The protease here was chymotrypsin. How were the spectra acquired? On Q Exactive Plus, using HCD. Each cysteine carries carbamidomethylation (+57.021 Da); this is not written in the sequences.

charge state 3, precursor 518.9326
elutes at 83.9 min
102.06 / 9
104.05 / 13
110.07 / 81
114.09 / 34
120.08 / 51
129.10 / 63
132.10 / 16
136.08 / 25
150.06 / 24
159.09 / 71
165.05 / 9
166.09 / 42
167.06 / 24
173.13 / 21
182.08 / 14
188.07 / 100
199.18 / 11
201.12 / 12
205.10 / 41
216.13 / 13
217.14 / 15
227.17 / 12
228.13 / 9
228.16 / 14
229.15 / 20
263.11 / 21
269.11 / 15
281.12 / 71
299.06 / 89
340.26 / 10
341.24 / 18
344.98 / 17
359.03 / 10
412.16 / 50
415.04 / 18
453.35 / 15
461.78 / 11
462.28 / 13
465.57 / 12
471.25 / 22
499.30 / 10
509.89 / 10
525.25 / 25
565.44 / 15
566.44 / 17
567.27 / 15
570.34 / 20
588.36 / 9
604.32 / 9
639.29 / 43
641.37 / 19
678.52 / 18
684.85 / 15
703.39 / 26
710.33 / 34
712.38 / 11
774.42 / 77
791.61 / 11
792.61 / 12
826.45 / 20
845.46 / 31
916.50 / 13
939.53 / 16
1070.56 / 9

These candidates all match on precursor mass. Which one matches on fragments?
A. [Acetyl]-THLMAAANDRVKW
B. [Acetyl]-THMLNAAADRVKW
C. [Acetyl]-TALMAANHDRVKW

Candidate B.

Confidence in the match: 99%
Matched peaks: 104.05 [imm M], 110.07 [imm H], 159.09 [imm W], 205.10 [y1], 263.11 [b2-H2O], 281.12 [b2], 412.16 [b3], 471.25 [y12^3], 499.30 [int(DRVK)], 525.25 [b4], 588.36 [y4], 639.29 [b5], 703.39 [y5], 710.33 [b6], 774.42 [y6], 845.46 [y7], 916.50 [y8]